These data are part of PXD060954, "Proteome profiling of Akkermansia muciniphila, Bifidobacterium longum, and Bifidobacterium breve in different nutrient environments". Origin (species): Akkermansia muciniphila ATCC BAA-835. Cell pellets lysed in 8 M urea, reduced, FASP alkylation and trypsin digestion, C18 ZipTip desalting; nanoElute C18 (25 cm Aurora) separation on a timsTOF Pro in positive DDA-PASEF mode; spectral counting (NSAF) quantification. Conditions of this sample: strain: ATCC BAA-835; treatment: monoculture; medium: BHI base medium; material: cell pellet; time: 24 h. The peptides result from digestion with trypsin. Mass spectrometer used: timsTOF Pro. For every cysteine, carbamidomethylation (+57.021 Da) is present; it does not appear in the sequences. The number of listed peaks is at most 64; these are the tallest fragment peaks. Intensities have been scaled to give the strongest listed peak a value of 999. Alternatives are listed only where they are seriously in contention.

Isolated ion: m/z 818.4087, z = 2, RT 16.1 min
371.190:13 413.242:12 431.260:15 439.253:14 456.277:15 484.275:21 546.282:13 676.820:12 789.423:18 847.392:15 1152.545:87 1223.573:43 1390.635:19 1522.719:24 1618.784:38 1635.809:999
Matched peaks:
431.260 → y4
546.282 → y5 +D
847.392 → y7 +WD
1152.545 → y10 +PAH
1223.573 → y11 +A
676.820 → y12^2 +E
1522.719 → y14 +GL
413.242 → b4
484.275 → b5 +A
789.423 → b8 +PAH
1390.635 → b13
456.277 → a5
1635.809 → precursor
371.190 → internal GLEA
Possible peptides:
1) LGLEAPAHWDDNAVK (0.99)
Modifications: none
Formula: C73H110N20O23
Theoretical neutral mass: 1634.8053 Da
Cleavages seen: 8 of 14
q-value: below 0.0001
Protein's organism: Akkermansia muciniphila
Order taken from the database: G2-L3, P6-H8, W9-D10, N12-A13, V14-K15